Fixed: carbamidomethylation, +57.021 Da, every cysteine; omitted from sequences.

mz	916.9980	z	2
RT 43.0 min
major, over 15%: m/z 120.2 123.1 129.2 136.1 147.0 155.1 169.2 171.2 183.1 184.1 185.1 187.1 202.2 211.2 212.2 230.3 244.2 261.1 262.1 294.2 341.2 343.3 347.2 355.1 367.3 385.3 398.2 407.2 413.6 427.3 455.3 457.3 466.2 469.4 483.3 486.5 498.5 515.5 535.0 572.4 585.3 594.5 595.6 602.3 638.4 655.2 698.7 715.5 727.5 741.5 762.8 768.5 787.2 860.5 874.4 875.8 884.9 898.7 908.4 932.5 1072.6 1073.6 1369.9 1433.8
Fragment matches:
m/z 147.0: y1 +K
m/z 294.2: y2 +M(+15.99)
m/z 407.2: y3 +L
m/z 1433.8: y12
m/z 860.5: y15 2+ +GTK
m/z 171.2: b2 +LG
m/z 741.5: b7
m/z 1072.6: b10 +LMS
m/z 129.2: y1-H2O
m/z 244.2: a3
m/z 469.4: a5
m/z 908.4: precursor-H2O 2+
What it could be:
- LGTKPDELMSILQLM(+15.99)K (98%)
Modifications: oxidation on M15; Error: +1.5 ppm; Explained intensity: 22%; Cleavages seen: 8 of 15; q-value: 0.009; Protein: Flagellar P-ring protein (flgI, P57426); Position in protein: 345-360; Measured neutral mass: 1831.981 Da

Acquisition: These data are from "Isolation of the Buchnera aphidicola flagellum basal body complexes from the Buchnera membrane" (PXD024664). The sample comes from Buchnera aphidicola str. APS (Acyrthosiphon pisum). Sample details: strain: APS (symbiont of Acyrthosiphon pisum); material: Buchnera cells isolated from pea aphids; host: Acyrthosiphon pisum line LSR1, 4th instar. Proteolytic enzyme: trypsin. Recorded on Orbitrap Fusion. MS2 resolution: low (0.5 m/z tolerance).